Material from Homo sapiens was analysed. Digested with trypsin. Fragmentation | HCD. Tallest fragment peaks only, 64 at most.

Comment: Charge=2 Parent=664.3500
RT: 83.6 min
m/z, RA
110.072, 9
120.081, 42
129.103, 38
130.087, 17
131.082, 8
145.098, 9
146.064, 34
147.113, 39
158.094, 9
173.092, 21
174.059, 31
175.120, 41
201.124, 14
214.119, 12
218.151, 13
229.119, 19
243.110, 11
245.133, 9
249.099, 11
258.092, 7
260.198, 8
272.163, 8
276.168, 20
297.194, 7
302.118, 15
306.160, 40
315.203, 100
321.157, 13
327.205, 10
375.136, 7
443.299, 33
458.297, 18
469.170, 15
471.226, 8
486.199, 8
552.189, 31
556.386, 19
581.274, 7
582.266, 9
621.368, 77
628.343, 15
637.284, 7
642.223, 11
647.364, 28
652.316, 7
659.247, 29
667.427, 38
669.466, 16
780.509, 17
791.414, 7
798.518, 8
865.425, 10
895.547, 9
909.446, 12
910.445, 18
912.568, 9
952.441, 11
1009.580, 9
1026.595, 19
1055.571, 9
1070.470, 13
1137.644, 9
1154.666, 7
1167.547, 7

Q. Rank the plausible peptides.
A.
- [+42.0106]-MQNNEIIKPAK, probability 0.90

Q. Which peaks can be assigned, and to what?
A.
* 129.103 = y1-H2O
* 130.087 = y1-NH3
* 146.064 = a1
* 147.113 = y1
* 174.059 = b1
* 201.124 = y2-NH3
* 218.151 = y2
* 297.194 = y3-H2O
* 302.118 = b2
* 315.203 = y3
* 443.299 = y4
* 486.199 = int QNNE
* 556.386 = y5
* 642.223 = b5-NH3
* 659.247 = b5
* 669.466 = y6
* 780.509 = y7-H2O
* 798.518 = y7
* 1009.580 = y9-NH3
* 1026.595 = y9
* 1137.644 = y10-NH3
* 1154.666 = y10

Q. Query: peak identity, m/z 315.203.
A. Ion: y3. m/z: 315.203. Corresponds to the last 3 residues (PAK), charge 1+.

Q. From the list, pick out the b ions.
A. b1, b2 and b5.